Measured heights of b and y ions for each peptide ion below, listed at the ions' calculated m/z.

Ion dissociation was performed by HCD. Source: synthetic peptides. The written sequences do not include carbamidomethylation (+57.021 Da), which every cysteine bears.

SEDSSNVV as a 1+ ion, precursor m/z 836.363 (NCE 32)
217.082 56 b2
217.155 13 y2
331.198 4 y3
332.109 89 b3
419.141 59 b4
506.173 18 b5
620.216 45 b6
719.284 100 b7

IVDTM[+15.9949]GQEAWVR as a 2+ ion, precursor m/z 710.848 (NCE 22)
175.119 18 y1
213.160 45 b2
274.187 38 y2
328.187 19 b3
429.234 15 b4
460.267 31 y3
496.735 8 y8++
531.304 22 y4
547.258 29 y9++
576.270 15 b5
604.772 52 y10++
633.291 4 b6
654.306 23 y11++
660.346 27 y5
761.350 9 b7
788.405 10 y6
845.426 70 y7
890.392 8 b8
961.430 13 b9
992.462 28 y8
1093.510 25 y9
1147.509 10 b10
1208.536 100 y10
1246.577 9 b11
1307.605 3 y11

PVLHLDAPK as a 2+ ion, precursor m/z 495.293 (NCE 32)
147.113 51 y1
197.128 100 b2
244.166 84 y2
310.213 18 b3
315.203 38 y3
340.690 19 y6++
373.713 21 b7++
397.232 38 y7++
430.230 21 y4
447.271 21 b4
543.314 43 y5
675.382 28 b6
680.373 69 y6
746.420 60 b7
793.457 88 y7
892.525 28 y8

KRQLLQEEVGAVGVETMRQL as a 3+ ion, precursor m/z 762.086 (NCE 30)
132.102 10 y1
513.291 26 b8++
547.302 10 y4
562.825 16 b9++
591.336 20 b10++
626.854 41 b11++
648.350 25 y5
676.388 17 b12++
704.899 17 b13++
754.433 7 b14++
777.392 35 y6
876.461 21 y7
933.482 100 y8
1025.574 14 b8
1032.551 20 y9
1078.578 15 y19++
1160.609 37 y11
1181.664 9 b10
1259.678 10 y12

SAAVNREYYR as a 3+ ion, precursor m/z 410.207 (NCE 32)
159.076 16 b2
175.119 11 y1
230.114 2 b3
338.182 2 y2
393.698 1 y5++
446.220 1 b8++
450.720 11 y6++
500.254 26 y7++
501.246 7 y3
535.773 100 y8++
571.291 22 y9++
630.288 5 y4

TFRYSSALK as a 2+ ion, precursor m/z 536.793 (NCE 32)
147.113 74 y1
249.123 3 b2
260.197 23 y2
328.164 4 b5++
331.234 3 y3
371.680 1 b6++
405.224 6 b3
407.198 3 b7++
412.735 1 y7++
418.266 2 y4
486.269 1 y8++
505.298 2 y5
568.288 1 b4
655.320 2 b5
668.361 5 y6
742.352 17 b6
813.389 100 b7
824.462 4 y7
926.473 58 b8
971.531 1 y8

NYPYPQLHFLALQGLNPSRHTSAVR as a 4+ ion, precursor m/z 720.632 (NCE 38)
175.119 100 y1
278.114 19 b2
375.166 10 b3
505.778 11 y9++
533.304 13 y5
562.800 9 y10++
619.342 12 y11++
647.852 33 y12++
668.701 13 y18+++
670.363 18 y6
711.882 34 y13++
768.424 41 y14++
781.433 46 y21+++
803.942 77 y15++
860.484 93 y16++
934.018 91 y17++
1002.548 81 y18++
1059.090 42 y19++

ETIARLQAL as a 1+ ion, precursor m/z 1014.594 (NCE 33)
132.102 5 y1
203.139 4 y2
231.098 16 b2
331.198 12 y3
344.182 33 b3
415.219 22 b4
444.282 6 y4
571.320 100 b5
600.383 19 y5
671.420 17 y6
684.404 31 b6
812.462 25 b7
883.500 64 b8
885.552 94 y8